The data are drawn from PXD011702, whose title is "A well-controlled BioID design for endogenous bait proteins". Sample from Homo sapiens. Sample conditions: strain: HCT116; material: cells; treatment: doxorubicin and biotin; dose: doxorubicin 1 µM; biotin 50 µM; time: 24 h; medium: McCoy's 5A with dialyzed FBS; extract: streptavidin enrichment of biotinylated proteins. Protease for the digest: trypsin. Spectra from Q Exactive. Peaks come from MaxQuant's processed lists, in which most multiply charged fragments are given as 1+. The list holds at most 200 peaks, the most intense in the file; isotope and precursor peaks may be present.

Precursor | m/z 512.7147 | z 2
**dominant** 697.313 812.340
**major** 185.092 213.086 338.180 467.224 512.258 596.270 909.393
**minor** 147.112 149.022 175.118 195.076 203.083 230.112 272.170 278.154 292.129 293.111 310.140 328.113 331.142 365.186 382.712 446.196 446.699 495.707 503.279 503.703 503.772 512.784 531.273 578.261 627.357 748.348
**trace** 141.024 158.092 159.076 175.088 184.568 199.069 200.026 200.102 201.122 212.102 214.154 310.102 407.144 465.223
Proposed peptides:
1) DPDTEEYR (confidence 99%)
Modifications: none
Chemical formula: C42H61N11O19
Backbone bonds with an ion: 7 of 7
From protein: Nucleoprotein TPR (TPR, P12270)
Organism: Homo sapiens
Neutral mass: 1023.415 Da
Order not fixed by the main ion series: none
Explained peaks: y1-17 at 158.092, y1 at 175.118, a2 at 185.092, b2-18 at 195.076, b2 at 213.086, internal EY at 293.111, b3-18 at 310.102, b3 at 328.113, y2 at 338.180, y7-18^2+ at 446.196, y7-18^2+ iso1 at 446.699, y3 at 467.224, prec-18^2+ at 503.703, y4-18 at 578.261, y4 at 596.270, y5 at 697.313, y6 at 812.340, y7 at 909.393